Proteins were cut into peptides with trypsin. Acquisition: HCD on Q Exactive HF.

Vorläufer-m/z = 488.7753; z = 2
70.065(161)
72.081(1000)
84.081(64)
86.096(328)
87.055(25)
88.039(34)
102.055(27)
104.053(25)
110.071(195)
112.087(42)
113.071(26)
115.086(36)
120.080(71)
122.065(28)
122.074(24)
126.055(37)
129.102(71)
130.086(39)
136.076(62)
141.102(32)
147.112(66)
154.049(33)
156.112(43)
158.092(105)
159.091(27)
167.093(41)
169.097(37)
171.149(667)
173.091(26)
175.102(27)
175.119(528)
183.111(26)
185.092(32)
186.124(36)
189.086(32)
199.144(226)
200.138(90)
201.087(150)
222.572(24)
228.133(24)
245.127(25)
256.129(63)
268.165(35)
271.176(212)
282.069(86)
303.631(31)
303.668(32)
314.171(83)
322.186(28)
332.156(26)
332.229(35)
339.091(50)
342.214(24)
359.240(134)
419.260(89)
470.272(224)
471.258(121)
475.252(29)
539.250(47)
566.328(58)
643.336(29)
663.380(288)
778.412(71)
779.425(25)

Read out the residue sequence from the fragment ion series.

A precursor at m/z 488.7753 with charge 2+ means a neutral mass of 975.536 Da.

y ladder from the C-terminus, baseline water + proton = 19.018:
y1 147.112: +128.094 = K
y2 332.229: +185.117 = K(+57.02)
y3 419.260: +87.031 = S
y4 566.328: +147.068 = F
y5 663.380: +97.052 = P
y6 778.412: +115.032 = D
The gap from the last y ion to the whole peptide (MH+) is 198.13, which corresponds to maybe V + V

b series read N-terminus first; origin at a proton (1.007):
b2 199.144: +198.137 = maybe V + V
b3 314.171: +115.027 = D

Combined: (198.137 Da)DPFSK[+57.0215]K. These steps give only the mass of each gap.

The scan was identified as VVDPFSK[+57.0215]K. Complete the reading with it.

The gap of 198.137 is VV, calculated 198.137.
The peptide's calculated mass is 975.539 Da.

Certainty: 90%
Fragment annotation: 70.065 (immonium P), 72.081 (immonium V), 84.081 (immonium K-NH3), 88.039 (immonium D), 120.080 (immonium F), 129.102 (y1-H2O), 130.086 (y1-NH3), 147.112 (y1), 171.149 (a2), 199.144 (b2), 245.127 (internal-PF), 314.171 (b3), 332.229 (y2), 419.260 (y3), 566.328 (y4), 663.380 (y5), 778.412 (y6)